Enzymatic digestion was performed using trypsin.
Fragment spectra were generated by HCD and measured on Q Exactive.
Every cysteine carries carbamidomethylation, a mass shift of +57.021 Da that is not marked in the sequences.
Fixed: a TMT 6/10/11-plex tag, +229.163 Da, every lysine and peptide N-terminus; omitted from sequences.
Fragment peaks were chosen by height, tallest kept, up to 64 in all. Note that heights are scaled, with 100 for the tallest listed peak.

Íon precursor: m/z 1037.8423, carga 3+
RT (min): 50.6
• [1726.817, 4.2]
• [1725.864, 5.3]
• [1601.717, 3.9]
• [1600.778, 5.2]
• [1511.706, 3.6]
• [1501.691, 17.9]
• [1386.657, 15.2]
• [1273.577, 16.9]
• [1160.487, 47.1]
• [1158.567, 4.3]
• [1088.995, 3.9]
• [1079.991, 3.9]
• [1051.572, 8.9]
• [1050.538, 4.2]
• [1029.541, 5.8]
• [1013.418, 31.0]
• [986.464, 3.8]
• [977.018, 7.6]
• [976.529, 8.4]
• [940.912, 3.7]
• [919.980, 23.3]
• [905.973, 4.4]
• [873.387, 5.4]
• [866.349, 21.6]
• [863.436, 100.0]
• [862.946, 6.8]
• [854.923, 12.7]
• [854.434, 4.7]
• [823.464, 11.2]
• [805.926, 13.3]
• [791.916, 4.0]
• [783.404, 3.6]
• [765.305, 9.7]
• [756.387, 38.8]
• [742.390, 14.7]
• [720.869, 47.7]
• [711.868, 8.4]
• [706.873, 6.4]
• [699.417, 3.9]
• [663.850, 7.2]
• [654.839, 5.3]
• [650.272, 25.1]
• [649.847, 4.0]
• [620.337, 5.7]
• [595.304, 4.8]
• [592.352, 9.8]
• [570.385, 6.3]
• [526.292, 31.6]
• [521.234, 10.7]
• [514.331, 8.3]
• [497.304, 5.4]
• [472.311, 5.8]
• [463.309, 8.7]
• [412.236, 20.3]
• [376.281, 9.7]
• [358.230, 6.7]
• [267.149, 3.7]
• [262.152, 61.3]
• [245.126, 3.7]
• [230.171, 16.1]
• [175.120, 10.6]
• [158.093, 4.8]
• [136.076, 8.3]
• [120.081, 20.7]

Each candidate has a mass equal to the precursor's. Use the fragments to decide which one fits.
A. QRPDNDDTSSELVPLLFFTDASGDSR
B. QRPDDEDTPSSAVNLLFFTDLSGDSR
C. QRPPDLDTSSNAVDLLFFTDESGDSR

The answer is QRPPDLDTSSNAVDLLFFTDESGDSR, option C. b and y ions matched to peaks: 5 for A, 5 for B and 26 for C.

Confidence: 0.99
Peak labels:
120.08  imm(F)
158.09  y1-NH3
175.12  y1
230.17  whole tag
245.13  y2-NH3
262.15  y2
358.23  b1
412.24  b5 2+
497.30  b2-NH3
514.33  b2
521.23  y5
526.29  b7 2+
620.34  b9 2+
650.27  y6
654.84  b10-H2O 2+
663.85  b10 2+
711.87  b11-H2O 2+
720.87  b11 2+
756.39  b12 2+
765.31  y7
805.93  b13 2+
823.46  b5
854.43  b14-H2O 2+
854.92  b14-NH3 2+
863.44  b14 2+
866.35  y8
919.98  b15 2+
976.53  b16 2+
1013.42  y9
1051.57  b7
1160.49  y10
1273.58  y11
1386.66  y12
1501.69  y13
1725.86  b14